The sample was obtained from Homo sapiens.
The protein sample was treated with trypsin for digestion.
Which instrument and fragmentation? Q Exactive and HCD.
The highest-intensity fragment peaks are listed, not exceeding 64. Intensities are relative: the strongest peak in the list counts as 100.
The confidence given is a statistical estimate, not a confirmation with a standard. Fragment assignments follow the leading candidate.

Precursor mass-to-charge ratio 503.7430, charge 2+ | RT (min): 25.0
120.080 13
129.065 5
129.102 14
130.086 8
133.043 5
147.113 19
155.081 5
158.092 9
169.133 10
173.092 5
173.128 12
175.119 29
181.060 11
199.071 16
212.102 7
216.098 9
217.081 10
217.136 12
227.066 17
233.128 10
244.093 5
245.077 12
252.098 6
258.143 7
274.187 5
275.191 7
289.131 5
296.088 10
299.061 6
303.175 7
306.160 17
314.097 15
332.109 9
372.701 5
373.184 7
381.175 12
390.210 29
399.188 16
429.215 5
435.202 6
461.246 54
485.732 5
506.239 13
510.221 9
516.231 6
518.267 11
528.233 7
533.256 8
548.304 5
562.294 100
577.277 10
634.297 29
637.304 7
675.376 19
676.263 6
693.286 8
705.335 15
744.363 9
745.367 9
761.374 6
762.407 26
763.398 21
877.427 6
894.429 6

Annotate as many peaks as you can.
175.119 (y1), 303.175 (y2), 390.210 (y3), 461.246 (y4), 562.294 (y5), 675.376 (y6), 762.407 (y7), 877.427 (y8), 245.077 (b2), 332.109 (b3), 158.092 (y1-NH3), 373.184 (y3-NH3), 372.701 (y7-H2O 2+), 227.066 (b2-H2O), 314.097 (b3-H2O), 528.233 (b5-H2O), 217.081 (a2), 155.081 (internal-TA-H2O), 173.092 (internal-TA), 216.098 (internal-SQ)

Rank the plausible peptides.
EDSLTASQR, 0.99